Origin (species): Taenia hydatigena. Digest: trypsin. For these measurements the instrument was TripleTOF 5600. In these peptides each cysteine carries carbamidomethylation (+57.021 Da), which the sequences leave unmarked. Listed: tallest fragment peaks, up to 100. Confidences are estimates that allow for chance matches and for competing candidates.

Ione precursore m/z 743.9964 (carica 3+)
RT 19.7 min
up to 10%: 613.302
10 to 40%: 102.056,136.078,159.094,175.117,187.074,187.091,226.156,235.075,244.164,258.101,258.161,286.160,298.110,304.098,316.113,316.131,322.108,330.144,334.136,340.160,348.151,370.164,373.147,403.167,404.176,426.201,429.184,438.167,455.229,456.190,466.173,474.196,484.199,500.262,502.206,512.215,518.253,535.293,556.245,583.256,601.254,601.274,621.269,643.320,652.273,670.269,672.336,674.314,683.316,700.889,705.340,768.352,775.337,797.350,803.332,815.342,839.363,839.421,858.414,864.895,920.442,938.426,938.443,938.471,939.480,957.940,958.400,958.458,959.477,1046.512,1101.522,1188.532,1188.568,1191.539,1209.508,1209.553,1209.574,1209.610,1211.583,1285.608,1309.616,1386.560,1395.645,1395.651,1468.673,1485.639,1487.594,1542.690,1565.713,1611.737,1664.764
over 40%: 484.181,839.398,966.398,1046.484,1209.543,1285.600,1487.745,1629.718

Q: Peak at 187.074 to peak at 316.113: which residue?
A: The step is 129.039; glutamate (E) has residue mass 129.043 and matches it.

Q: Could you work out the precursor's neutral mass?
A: It is 2228.967 Da, since (m/z − 1.00728) × 3 gives that value.

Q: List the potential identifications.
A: EGEWVSM[Oxidation]SVYSTGEHYGAPK - 0.99

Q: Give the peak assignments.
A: a1 102.056; immonium Y 136.078; immonium W 159.094; b2 187.074; y2-H2O 226.156; y2 244.164; internal-SM[Oxidation]S-H2O 304.098; b3 316.113; internal-SM[Oxidation]S 322.108; b4-H2O 484.181; y5-NH3 518.253; y5 535.293; b5-H2O 583.256; b5 601.254; y6 672.336; y8 858.414; y16^2+ 864.895; y17^2+ 957.940; b17^2+ 958.400; y9 959.477; y10 1046.484; y11-H2O 1191.539; y11 1209.553; y13 1395.651; y14 1542.690; y15-CH4SO 1565.713; y15-H2O 1611.737; y15 1629.718

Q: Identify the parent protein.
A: Malate dehydrogenase, cytoplasmic (TcWFU_009611, A0ABR4Q285, Taenia crassiceps), residues 263 to 282; the same sequence is also encoded elsewhere (other genes: 1).